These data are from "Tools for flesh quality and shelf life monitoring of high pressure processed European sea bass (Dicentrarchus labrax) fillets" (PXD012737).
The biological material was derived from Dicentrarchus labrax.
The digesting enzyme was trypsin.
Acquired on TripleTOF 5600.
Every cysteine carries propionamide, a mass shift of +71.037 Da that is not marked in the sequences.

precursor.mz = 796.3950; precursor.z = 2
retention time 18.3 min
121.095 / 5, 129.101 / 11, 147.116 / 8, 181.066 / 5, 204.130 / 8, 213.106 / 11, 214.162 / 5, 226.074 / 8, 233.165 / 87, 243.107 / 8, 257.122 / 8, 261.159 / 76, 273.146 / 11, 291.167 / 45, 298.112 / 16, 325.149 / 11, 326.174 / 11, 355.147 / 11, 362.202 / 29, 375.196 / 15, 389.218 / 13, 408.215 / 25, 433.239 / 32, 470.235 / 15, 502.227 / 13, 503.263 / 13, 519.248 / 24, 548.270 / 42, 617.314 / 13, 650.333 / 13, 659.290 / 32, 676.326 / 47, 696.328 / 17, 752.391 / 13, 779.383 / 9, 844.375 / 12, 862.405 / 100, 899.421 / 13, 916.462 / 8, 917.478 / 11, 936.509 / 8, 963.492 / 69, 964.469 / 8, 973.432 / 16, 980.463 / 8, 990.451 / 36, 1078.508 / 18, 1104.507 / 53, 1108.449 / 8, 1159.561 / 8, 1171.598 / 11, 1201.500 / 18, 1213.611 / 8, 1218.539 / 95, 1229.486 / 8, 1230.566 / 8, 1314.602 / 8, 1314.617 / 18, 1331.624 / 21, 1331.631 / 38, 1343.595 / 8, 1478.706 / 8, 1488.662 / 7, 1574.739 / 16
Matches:
  LFINNQWQDAASGK (very strong, 99%)
PTMs: none
Chemical formula: C71H106N20O22
Calculated monoisotopic mass: 1590.7791 Da
Precursor error: -2.3 ppm
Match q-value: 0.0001
Protein: aldehyde dehydrogenase (NAD(+)) (LOC127367446, A0A8C4I7D7)
Protein positions: 76-89
Organism: Dicentrarchus labrax
Observed mass: 1590.775 Da
Order taken from the database: S12-G13
Marked peaks:
* 147.116 = y(1)
* 291.167 = y(3)
* 362.202 = y(4)
* 433.239 = y(5)
* 548.270 = y(6)
* 676.326 = y(7)
* 862.405 = y(8)
* 990.451 = y(9)
* 1104.507 = y(10)
* 1218.539 = y(11)
* 1331.631 = y(12)
* 1478.706 = y(13)
* 261.159 = b(2)
* 916.462 = b(7)
* 1159.561 = b(9)
* 1230.566 = b(10)
* 129.101 = y(1)-H2O
* 659.290 = y(7)-NH3
* 973.432 = y(9)-NH3
* 1201.500 = y(11)-NH3
* 1314.602 = y(12)-NH3
* 233.165 = a(2)
* 243.107 = int. NQ
* 470.235 = int. INNQ